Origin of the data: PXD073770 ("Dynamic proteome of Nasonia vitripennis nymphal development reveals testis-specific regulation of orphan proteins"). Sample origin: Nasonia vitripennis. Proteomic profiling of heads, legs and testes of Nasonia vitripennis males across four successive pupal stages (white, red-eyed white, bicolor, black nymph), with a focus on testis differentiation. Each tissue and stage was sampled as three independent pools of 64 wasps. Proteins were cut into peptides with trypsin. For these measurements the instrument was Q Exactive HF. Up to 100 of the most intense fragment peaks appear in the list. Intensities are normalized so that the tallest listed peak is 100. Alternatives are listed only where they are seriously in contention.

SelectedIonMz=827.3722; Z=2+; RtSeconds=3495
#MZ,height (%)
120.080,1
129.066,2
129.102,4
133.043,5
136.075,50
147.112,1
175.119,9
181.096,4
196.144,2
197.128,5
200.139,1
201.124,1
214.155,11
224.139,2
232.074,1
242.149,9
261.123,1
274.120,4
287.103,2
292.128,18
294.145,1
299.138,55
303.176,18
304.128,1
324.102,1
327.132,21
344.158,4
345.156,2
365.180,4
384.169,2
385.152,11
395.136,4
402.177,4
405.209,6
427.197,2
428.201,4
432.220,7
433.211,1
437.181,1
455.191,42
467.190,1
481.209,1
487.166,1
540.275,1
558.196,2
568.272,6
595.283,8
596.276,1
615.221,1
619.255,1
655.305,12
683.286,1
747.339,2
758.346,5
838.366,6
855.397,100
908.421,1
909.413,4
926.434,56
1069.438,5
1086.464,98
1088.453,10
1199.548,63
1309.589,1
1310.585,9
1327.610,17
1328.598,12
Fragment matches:
175.119,y1 +R
303.176,y2 +Q
432.220,y3 +E
595.283,y4 +Y
758.346,y5 +Y
855.397,y6 +P
428.201,y6++
926.434,y7 +A
1086.464,y8 +C(+57.02)
1199.548,y9 +L
1327.610,y10 +Q
327.132,b2 +YY
455.191,b3 +Q
568.272,b4 +L
838.366,y6-NH3
908.421,y7-H2O
909.413,y7-NH3
1069.438,y8-NH3
1309.589,y10-H2O
1310.585,y10-NH3
655.305,y10-H2O++
437.181,b3-H2O
299.138,a2
427.197,a3
214.155,int. QL-CO
232.074,int. C(+57.02)A
242.149,int. QL
261.123,int. PY
274.120,int. LC(+57.02)
292.128,int. YQ
345.156,int. LC(+57.02)A
402.177,int. QLC(+57.02)
405.209,int. YQL
133.043,imm(C(cam))
136.075,imm(Y)
Best candidate: YYQLC(+57.02)APYYEQR
ID confidence: confident, 99%
Calculated monoisotopic mass: 1652.7293 Da | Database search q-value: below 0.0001 | Measured neutral mass: 1652.730 Da